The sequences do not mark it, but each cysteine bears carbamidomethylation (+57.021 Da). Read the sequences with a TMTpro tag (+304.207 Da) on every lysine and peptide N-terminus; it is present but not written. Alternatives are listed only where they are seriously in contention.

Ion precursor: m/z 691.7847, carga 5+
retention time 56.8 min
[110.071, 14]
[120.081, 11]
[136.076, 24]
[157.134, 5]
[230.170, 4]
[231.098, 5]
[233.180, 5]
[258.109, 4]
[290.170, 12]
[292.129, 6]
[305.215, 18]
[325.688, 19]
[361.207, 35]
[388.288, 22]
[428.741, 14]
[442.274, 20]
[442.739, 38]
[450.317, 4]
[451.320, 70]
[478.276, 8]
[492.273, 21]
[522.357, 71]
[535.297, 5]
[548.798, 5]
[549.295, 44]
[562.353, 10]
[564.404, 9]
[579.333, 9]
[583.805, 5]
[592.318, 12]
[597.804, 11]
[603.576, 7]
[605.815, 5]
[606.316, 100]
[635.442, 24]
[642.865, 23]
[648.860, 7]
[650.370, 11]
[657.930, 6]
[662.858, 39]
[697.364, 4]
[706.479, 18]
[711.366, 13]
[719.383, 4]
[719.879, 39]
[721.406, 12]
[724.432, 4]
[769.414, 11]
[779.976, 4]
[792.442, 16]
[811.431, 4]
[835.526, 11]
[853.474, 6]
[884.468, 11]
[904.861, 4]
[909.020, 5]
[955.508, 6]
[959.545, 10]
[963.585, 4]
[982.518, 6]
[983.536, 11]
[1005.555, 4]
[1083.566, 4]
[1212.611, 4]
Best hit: HHAAYVNNLNVTEEKYQEALAK, high
Modified residues: only the fixed ones; Theoretical neutral mass: 3453.8826 Da; Source protein: Superoxide dismutase [Mn], mitochondrial (SOD2, P04179); Protein positions: 54-75; Organism: Homo sapiens
Matched peaks: 110.071 (imm. H), 136.076 (imm. Y), 231.098 (internal-TE), 258.109 (internal-QE), 290.170 (b2²⁺), 292.129 (internal-YQ), 305.215 (cleaved tag), 325.688 (b3²⁺), 361.207 (b4²⁺), 442.274 (b1), 442.739 (b5²⁺), 451.320 (y1), 492.273 (b6²⁺), 522.357 (y2), 549.295 (b7²⁺), 562.353 (internal-EK), 579.333 (b2), 597.804 (b8-NH3²⁺), 606.316 (b8²⁺), 635.442 (y3), 650.370 (b3), 662.858 (b9²⁺), 706.479 (y4), 711.366 (b10-NH3²⁺), 719.879 (b10²⁺), 721.406 (b4), 724.432 (internal-KYQ), 769.414 (b11²⁺), 779.976 (y8²⁺), 792.442 (internal-TEEK), 811.431 (b12-NH3²⁺), 835.526 (y5), 853.474 (internal-EKYQ), 884.468 (b5), 909.020 (y10²⁺), 959.545 (y11²⁺), 963.585 (y6), 983.536 (b6)

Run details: This sample is of Homo sapiens origin. Experimental condition: strain: HEC-50B; material: cells; time: 12 days culture; extract: phosphopeptides (Fe-NTA enrichment); mixed conditions: wild type and MAPK14 knockout, 2D monolayer and 3D spheroid; fraction: 3. Proteins were subjected to digestion with trypsin. The mass spectrometer used was Orbitrap Exploris 480, with HCD as the fragmentation method.